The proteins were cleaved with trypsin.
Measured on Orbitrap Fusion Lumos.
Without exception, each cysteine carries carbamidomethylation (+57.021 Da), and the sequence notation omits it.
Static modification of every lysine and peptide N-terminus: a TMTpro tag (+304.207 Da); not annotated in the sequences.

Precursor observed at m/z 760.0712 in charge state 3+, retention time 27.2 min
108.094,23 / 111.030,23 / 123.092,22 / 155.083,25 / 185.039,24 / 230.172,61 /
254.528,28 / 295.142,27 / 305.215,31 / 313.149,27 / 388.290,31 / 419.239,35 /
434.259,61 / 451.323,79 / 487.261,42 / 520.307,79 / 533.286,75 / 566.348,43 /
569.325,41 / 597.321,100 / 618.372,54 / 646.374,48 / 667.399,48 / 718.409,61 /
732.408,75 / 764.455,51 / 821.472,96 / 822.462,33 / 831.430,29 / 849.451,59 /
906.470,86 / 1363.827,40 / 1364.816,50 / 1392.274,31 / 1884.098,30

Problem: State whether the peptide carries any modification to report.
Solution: None.

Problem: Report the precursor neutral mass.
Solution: The m/z less the proton mass (1.00728), all multiplied by 3, is 2277.192 Da.

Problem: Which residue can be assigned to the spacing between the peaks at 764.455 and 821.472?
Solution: It works out to 57.017, which fits glycine (G) (residue mass 57.021).

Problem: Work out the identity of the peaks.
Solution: 451.32: y1 +K, 566.35: y2 +D, 667.40: y3 +T, 764.46: y4 +P, 821.47: y5 +G, 831.43: y14 2+, 520.31: b2 +TN, 718.41: b4 +PT, 849.45: b5 +M, 906.47: b6 +G, 305.22: intact tag

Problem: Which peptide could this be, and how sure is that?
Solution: TNPTMGPAAPSQGPTDK
Est. probability: 99%

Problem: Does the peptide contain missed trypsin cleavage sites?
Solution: Count: 0.

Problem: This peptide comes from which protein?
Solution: SLIT-ROBO Rho GTPase-activating protein 1 (Srgap1, Q91Z69), residues 1042 to 1058.

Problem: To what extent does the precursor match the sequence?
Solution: The m/z should be 760.0713 in theory, so the error is -0.1 ppm.